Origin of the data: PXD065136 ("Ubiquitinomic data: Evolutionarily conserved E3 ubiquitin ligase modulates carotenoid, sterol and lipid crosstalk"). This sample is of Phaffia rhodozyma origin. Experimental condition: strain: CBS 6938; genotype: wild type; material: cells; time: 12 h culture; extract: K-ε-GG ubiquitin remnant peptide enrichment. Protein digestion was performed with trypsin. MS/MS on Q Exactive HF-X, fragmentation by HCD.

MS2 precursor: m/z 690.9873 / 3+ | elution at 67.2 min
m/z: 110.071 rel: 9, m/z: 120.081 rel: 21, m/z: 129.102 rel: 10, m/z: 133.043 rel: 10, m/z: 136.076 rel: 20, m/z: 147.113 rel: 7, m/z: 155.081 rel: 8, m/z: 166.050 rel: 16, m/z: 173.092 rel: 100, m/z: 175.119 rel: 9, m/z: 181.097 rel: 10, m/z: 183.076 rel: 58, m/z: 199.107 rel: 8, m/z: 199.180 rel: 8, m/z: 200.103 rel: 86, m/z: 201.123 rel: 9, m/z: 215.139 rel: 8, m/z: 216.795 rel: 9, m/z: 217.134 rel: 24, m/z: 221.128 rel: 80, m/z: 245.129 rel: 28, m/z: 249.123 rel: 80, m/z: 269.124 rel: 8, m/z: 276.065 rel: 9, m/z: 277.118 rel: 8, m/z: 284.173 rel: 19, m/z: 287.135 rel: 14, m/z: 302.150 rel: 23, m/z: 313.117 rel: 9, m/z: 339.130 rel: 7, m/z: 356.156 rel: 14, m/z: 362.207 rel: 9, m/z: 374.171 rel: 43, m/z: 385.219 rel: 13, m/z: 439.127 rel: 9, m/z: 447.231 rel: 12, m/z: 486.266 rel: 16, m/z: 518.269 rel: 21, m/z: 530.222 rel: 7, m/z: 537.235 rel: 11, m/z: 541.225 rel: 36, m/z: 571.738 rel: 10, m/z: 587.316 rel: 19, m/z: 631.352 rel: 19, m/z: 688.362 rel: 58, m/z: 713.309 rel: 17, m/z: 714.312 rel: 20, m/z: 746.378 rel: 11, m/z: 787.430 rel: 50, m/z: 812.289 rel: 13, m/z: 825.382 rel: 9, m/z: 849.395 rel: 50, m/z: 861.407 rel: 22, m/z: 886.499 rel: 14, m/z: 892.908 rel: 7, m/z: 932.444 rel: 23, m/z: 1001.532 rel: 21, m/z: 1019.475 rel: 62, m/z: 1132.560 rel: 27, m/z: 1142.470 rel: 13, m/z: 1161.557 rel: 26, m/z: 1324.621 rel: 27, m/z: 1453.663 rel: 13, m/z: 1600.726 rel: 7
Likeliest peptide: AQSSPFEYC(cam)DVVTTTTHK (confidence 0.99)
Mods: carbamidomethylation on C9; Formula: C89H135N23O32S; Calculated monoisotopic mass: 2069.9364 Da; Precursor error: +1.8 ppm; Bonds covered: 16 of 17; Protein match: Serine hydroxymethyltransferase (A0A0F7SJC7); Position in protein: 265-282; Measured neutral mass: 2069.940 Da; Residues the ladder does not order: A1-Q2
Labelled peaks: 147.11 (y(1)), 284.17 (y(2)), 385.22 (y(3)), 486.27 (y(4)), 587.32 (y(5)), 688.36 (y(6)), 787.43 (y(7)), 886.50 (y(8)), 1001.53 (y(9)), 1161.56 (y(10)), 1324.62 (y(11)), 1453.66 (y(12)), 1600.73 (y(13)), 849.40 (y(14) 2+), 892.91 (y(15) 2+), 200.10 (b(2)), 287.14 (b(3)), 374.17 (b(4)), 129.10 (y(1)-H2O), 183.08 (b(2)-NH3), 269.12 (b(3)-H2O), 356.16 (b(4)-H2O), 201.12 (internal VT), 217.13 (internal PF-CO), 245.13 (internal PF), 276.07 (internal C(cam)D), 277.12 (internal FE), 439.13 (internal YC(cam)D), 537.24 (internal PFEY), 812.29 (internal PFEYC(cam)D), 110.07 (Imm-H), 120.08 (Imm-F), 133.04 (Imm-C(cam)), 136.08 (Imm-Y)
Looks chimeric with: TFLSADDIASANR, charge 2, m/z 690.84; its peaks: 175.12 (y(1)), 249.12 (b(2)), 362.21 (b(3)), 447.23 (y(4)), 518.27 (y(5)), 631.35 (y(6)), 746.38 (y(7)), 861.41 (y(8)), 932.44 (y(9)), 1019.48 (y(10)), 1132.56 (y(11))